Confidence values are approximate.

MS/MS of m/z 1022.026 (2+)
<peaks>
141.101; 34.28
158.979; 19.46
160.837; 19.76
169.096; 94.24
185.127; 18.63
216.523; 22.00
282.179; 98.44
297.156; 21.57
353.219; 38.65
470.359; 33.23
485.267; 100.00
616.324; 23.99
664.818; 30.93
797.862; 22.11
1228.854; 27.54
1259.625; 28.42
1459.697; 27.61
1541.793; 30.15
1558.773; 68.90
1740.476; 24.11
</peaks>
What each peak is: 485.267 is y6; 616.324 is b6; 1259.625 is b12; 1558.773 is b15 +SIV; 169.096 is b2-NH3; 297.156 is b3-H2O; 664.818 is b13-H2O 2+; 1541.793 is b15-NH3; 185.127 is internal AI; 282.179 is internal PAI; 353.219 is internal PAIA
First choice: GKETSLKDGDEVSIVPAIAGG
Confidence: low, 60%
Measured neutral mass: 2042.037 Da

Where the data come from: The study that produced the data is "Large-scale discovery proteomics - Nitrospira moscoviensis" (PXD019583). Derived from Nitrospira moscoviensis. Experimental condition: run type: fraction series; strain: M-1; genome: NZ_CP011801.1; material: cells; medium: NOB mineral salts medium with nitrite; setting: membrane bioreactor, steady state; extract: soluble protein fraction, high pH reversed-phase fractionated; fraction: high pH fraction 3. Proteolysis was carried out with trypsin. Run on Q Exactive.